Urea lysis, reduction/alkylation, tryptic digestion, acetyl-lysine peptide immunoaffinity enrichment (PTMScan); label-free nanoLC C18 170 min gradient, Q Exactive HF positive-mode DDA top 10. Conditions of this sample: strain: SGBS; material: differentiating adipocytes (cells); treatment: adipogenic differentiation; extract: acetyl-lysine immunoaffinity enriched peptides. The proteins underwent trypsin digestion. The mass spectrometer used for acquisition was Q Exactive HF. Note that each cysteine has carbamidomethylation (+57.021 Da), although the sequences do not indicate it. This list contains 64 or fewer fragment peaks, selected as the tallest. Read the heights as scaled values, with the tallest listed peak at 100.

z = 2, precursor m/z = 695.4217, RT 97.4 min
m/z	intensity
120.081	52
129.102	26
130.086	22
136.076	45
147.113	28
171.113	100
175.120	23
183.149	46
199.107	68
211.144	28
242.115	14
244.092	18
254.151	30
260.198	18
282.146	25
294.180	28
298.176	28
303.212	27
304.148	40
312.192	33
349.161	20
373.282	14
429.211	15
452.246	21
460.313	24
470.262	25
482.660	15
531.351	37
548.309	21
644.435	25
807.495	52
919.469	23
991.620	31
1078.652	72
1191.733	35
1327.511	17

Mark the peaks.
129.102 is y1-18, 130.086 is y1-17, 136.076 is immonium Y, 147.113 is y1, 171.113 is a2, 183.149 is internal PL-28, 199.107 is b2, 211.144 is internal PL, 260.198 is y2, 294.180 is b3-18, 298.176 is internal PLS, 312.192 is b3, 373.282 is y3, 452.246 is b5-18, 460.313 is y4, 470.262 is b5, 531.351 is y5, 644.435 is y6, 807.495 is y7, 991.620 is y9, 1078.652 is y10, 1191.733 is y11

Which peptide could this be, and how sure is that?
TPLSALYLASLIK (very high, 99%)